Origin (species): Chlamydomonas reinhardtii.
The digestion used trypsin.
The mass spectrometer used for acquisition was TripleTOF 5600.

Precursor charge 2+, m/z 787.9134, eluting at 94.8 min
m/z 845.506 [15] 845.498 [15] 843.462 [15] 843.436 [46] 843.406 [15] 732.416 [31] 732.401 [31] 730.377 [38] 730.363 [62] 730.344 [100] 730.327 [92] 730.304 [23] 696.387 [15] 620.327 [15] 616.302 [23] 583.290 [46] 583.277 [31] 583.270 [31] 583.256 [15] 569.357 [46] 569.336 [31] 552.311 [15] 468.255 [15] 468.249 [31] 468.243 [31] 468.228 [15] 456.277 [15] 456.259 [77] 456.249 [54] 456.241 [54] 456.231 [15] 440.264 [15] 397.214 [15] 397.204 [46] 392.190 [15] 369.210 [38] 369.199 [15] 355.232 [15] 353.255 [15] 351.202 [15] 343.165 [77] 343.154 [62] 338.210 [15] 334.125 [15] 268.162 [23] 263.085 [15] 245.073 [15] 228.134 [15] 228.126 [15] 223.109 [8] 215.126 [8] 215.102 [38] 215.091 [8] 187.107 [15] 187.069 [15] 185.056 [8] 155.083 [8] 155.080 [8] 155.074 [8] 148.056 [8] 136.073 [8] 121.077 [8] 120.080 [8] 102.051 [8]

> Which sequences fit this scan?
DVQLLYIPGLEADE
Match confidence: 99%

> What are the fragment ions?
263.085 y2 +DE, 334.125 y3 +A, 730.327 y7, 843.406 y8 +I, 215.102 b2 +DV, 343.165 b3 +Q, 456.249 b4 +L, 569.336 b5 +L, 732.401 b6 +Y, 245.073 y2-H2O, 552.311 b5-NH3, 187.107 a2, 355.232 int(QLL), 468.249 int(PGLEA), 583.277 int(PGLEAD), 136.073 imm(Y)

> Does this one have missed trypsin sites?
Missed sites: 0.

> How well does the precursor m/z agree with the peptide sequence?
The error is +15.7 ppm relative to the theoretical m/z of 787.9011.

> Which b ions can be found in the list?
b2, b3, b4, b5 and b6.

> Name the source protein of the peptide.
peptidylprolyl isomerase (CHLRE_12g530300v5, A8IW09), residues 195 to 208.